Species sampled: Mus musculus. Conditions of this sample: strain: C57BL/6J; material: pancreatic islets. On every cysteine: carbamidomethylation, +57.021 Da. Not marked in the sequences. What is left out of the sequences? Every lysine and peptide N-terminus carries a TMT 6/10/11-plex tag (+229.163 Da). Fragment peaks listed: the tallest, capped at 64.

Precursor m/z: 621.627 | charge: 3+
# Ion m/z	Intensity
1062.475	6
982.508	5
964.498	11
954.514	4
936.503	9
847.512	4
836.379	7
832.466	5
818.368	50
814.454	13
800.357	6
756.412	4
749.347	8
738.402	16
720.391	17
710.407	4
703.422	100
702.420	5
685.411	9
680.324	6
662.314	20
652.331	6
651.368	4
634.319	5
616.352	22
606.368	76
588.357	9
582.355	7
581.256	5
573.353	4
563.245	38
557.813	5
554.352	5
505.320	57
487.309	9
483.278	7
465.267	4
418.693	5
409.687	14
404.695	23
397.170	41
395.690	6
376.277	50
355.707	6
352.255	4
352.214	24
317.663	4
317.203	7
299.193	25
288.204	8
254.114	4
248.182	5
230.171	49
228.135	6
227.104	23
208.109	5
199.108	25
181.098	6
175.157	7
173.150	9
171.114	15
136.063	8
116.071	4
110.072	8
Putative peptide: S[Phospho]PSVS[Phospho]SPEPTEK (confidence 0.65); S[Phospho]PSVSS[Phospho]PEPTEK (confidence 0.30)
Taxon: Mus musculus | Neutral mass: 1861.859 Da
Assigned peaks (first sequence): 171.114 int. PT-CO | 181.098 int. PT-H2O | 199.108 int. PT | 227.104 int. PE | 230.171 intact tag | 352.214 y4^2+ | 376.277 y1 | 397.170 b1 | 465.267 y6^2+ | 483.278 b3-H3PO4 | 487.309 y2-H2O | 505.320 y2 | 563.245 b3-H2O | 581.256 b3 | 588.357 y3-H2O | 606.368 y3 | 652.331 a4 | 662.314 b4-H2O | 680.324 b4 | 685.411 y4-H2O | 703.422 y4 | 749.347 b5-H3PO4 | 814.454 y5-H2O | 832.466 y5 | 836.379 b6-H3PO4 | 1062.475 b8-H3PO4